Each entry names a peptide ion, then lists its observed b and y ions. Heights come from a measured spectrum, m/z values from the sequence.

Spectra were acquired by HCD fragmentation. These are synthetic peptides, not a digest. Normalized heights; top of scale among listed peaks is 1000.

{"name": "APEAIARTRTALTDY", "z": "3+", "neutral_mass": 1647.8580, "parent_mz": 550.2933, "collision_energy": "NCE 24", "peakList": [[734.399, 1000, "b14 2+"], [740.891, 714, "y13 2+"], [182.081, 578, "y1"], [676.886, 507, "b13 2+"], [676.370, 283, "y12 2+"], [789.418, 265, "y14 2+"], [297.108, 250, "y2"], [169.097, 199, "b2"], [626.362, 141, "b12 2+"], [640.852, 84, "y11 2+"], [298.140, 74, "b3"], [584.309, 54, "y10 2+"], [398.156, 36, "y3"], [569.820, 26, "b11 2+"], [369.177, 24, "b4"], [482.261, 9, "b5"], [534.301, 9, "b10 2+"], [548.791, 6, "y9 2+"], [355.203, 3, "b7 2+"]]}

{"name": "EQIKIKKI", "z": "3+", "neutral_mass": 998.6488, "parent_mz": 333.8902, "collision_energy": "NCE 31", "peakList": [[260.197, 1000, "y2"], [388.292, 792, "y3"], [629.471, 432, "y5"], [501.376, 396, "y4"], [315.239, 391, "y5 2+"], [132.102, 349, "y1"], [434.784, 246, "b7 2+"], [371.781, 151, "y6 2+"], [251.192, 100, "y4 2+"], [258.108, 73, "b2"]]}

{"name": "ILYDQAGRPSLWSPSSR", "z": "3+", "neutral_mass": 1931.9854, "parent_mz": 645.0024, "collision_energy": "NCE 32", "peakList": [[853.916, 1000, "y15 2+"], [714.871, 373, "y13 2+"], [772.384, 355, "y14 2+"], [910.458, 213, "y16 2+"], [227.175, 188, "b2"], [650.841, 152, "y12 2+"], [615.323, 100, "y11 2+"], [1016.516, 80, "y9"], [446.236, 71, "y4"], [533.268, 64, "y5"], [719.347, 47, "y6"], [175.119, 44, "y1"], [223.622, 14, "y4 2+"], [832.431, 12, "y7"], [586.812, 11, "y10 2+"], [508.762, 9, "y9 2+"], [917.484, 8, "b8"], [919.463, 8, "y8"], [505.266, 7, "b4"], [1214.653, 7, "b11"], [349.183, 5, "y3"], [262.151, 5, "y2"], [1101.569, 5, "b10"], [390.239, 4, "b3"], [267.138, 3, "y5 2+"], [704.361, 3, "b6"], [551.288, 3, "b10 2+"], [633.324, 2, "b5"], [459.246, 2, "b8 2+"], [700.870, 2, "b12 2+"]]}

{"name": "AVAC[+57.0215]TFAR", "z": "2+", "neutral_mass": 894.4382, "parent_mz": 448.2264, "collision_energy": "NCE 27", "peakList": [[725.340, 1000, "y6"], [171.113, 312, "b2"], [654.303, 259, "y5"], [494.272, 236, "y4"], [327.655, 60, "y5 2+"], [393.224, 59, "y3"], [363.174, 49, "y6 2+"], [242.150, 48, "b3"], [175.119, 27, "y1"], [246.156, 19, "y2"], [412.708, 15, "y7 2+"], [824.408, 14, "y7"], [402.181, 4, "b4"], [503.228, 1, "b5"], [247.640, 1, "y4 2+"]]}

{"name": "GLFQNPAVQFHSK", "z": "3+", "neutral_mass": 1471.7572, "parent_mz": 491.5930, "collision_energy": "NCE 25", "peakList": [[651.833, 1000, "y11 2+"], [514.270, 356, "y9 2+"], [913.489, 332, "y8"], [457.248, 230, "y8 2+"], [171.113, 229, "b2"], [578.299, 223, "y10 2+"], [1027.532, 182, "y9"], [646.331, 171, "y5"], [745.399, 156, "y6"], [518.272, 85, "y4"], [560.283, 58, "b5"], [657.336, 48, "b6"], [371.204, 45, "y3"], [234.145, 43, "y2"], [816.436, 39, "y7"], [318.181, 30, "b3"], [147.113, 30, "y1"], [728.373, 22, "b7"], [408.722, 20, "y7 2+"], [373.203, 19, "y6 2+"], [323.669, 9, "y5 2+"], [446.240, 7, "b4"]]}

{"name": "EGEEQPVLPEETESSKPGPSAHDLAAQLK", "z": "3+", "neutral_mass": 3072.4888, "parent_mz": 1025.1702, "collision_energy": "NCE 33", "peakList": [[1096.545, 1000, "y21 2+"], [1304.696, 717, "y13"], [1251.148, 540, "y24 2+"], [316.114, 250, "b3"], [1153.087, 238, "y22 2+"], [643.414, 137, "y6"], [187.071, 128, "b2"], [573.215, 121, "b5"], [459.293, 114, "y4"], [445.157, 110, "b4"], [652.852, 98, "y13 2+"], [530.330, 90, "y5"], [983.497, 81, "y19 2+"], [918.976, 79, "y18 2+"], [882.420, 76, "b8"], [1432.791, 74, "y14"], [758.441, 70, "y7"], [1202.621, 69, "y23 2+"], [1048.019, 68, "y20 2+"], [388.255, 67, "y3"], [1150.621, 65, "y11"], [1207.643, 62, "y12"], [769.336, 52, "b7"], [1606.855, 51, "y16"], [966.537, 44, "y9"], [1519.823, 43, "y15"], [260.197, 40, "y2"], [147.113, 33, "y1"], [670.268, 25, "b6"]]}

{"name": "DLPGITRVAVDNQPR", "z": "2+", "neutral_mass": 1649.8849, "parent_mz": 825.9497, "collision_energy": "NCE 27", "peakList": [[768.436, 1000, "y14 2+"], [514.273, 305, "y4"], [1137.626, 145, "b11"], [711.894, 61, "y13 2+"], [272.172, 23, "y2"], [1022.599, 23, "b10"], [175.119, 22, "y1"], [898.474, 17, "y8"], [1379.728, 14, "b13"], [728.369, 9, "y6"]]}

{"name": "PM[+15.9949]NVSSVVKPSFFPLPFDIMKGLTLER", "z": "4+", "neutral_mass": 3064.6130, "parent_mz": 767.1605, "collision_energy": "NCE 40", "peakList": [[688.399, 1000, "y6"], [710.387, 982, "y12 2+"], [175.119, 740, "y1"], [1419.766, 612, "y12"], [816.494, 541, "y7"], [947.534, 372, "y8"], [245.095, 368, "b2"], [359.138, 323, "b3"], [458.207, 257, "b4"], [815.455, 248, "y14 2+"], [1060.618, 232, "y9"], [1629.903, 222, "y14"], [1175.645, 205, "y10"], [518.293, 183, "y4"], [631.377, 169, "y5"], [304.162, 137, "y2"], [958.503, 123, "b9"], [661.860, 110, "y11 2+"], [545.239, 101, "b5"], [812.422, 86, "b22 3+"]]}

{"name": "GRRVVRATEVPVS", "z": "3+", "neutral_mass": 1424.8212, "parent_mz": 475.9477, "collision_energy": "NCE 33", "peakList": [[562.836, 1000, "b10 2+"], [513.302, 480, "b9 2+"], [106.050, 142, "y1"], [660.897, 93, "b12 2+"], [302.171, 68, "y3"], [611.362, 40, "b11 2+"], [370.231, 12, "b3"], [448.780, 11, "b8 2+"], [205.118, 11, "y2"], [362.738, 8, "b6 2+"], [214.130, 7, "b2"], [185.619, 6, "b3 2+"], [401.239, 5, "y4"], [469.299, 5, "b4"], [398.257, 4, "b7 2+"]]}

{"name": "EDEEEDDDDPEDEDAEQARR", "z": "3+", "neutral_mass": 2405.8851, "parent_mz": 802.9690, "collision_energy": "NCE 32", "peakList": [[658.297, 1000, "y11 2+"], [888.351, 212, "y15 2+"], [830.838, 171, "y14 2+"], [952.872, 169, "y16 2+"], [715.811, 138, "y12 2+"], [773.324, 130, "y13 2+"], [487.736, 122, "y8 2+"], [1017.394, 84, "y17 2+"], [245.077, 80, "b2"], [730.395, 58, "y6"], [365.701, 56, "y6 2+"], [545.250, 53, "y9 2+"], [374.119, 52, "b3"], [175.119, 36, "y1"], [1081.915, 34, "y18 2+"], [609.771, 23, "y10 2+"], [423.215, 21, "y7 2+"], [503.162, 18, "b4"], [530.316, 13, "y4"], [974.465, 13, "y8"], [265.662, 13, "y4 2+"]]}

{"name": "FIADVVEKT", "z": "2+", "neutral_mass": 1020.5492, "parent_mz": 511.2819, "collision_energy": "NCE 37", "peakList": [[761.404, 1000, "y7"], [248.160, 988, "y2"], [261.160, 683, "b2"], [377.203, 601, "y3"], [575.340, 324, "y5"], [476.271, 317, "y4"], [690.367, 200, "y6"], [874.488, 102, "y8"], [447.224, 86, "b4"], [332.197, 85, "b3"], [546.292, 42, "b5"]]}

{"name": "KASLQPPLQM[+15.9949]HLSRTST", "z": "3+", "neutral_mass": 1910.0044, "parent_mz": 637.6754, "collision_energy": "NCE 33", "peakList": [[692.356, 1000, "y12 2+"], [664.362, 226, "y6"], [551.278, 226, "y5"], [528.314, 215, "b5"], [801.421, 184, "y7"], [643.830, 139, "y11 2+"], [401.214, 101, "y7 2+"], [200.139, 97, "b2"], [835.504, 81, "b8"], [802.440, 60, "b14 2+"], [625.367, 53, "b6"], [287.171, 53, "b3"], [313.187, 48, "b6 2+"], [948.457, 46, "y8"], [1383.705, 44, "y12"], [963.562, 42, "b9"], [474.732, 37, "y8 2+"], [361.713, 33, "b7 2+"], [856.443, 33, "y15 2+"], [120.066, 32, "y1"], [464.246, 32, "y4"], [1076.515, 28, "y9"], [1286.652, 25, "y11"], [624.332, 24, "b11 2+"], [264.661, 23, "b5 2+"], [1110.598, 17, "b10"], [595.303, 16, "y10 2+"], [207.098, 15, "y2"], [555.802, 14, "b10 2+"], [891.962, 13, "y16 2+"], [680.874, 13, "b12 2+"], [1189.599, 11, "y10"], [724.390, 8, "b13 2+"], [418.255, 8, "b8 2+"]]}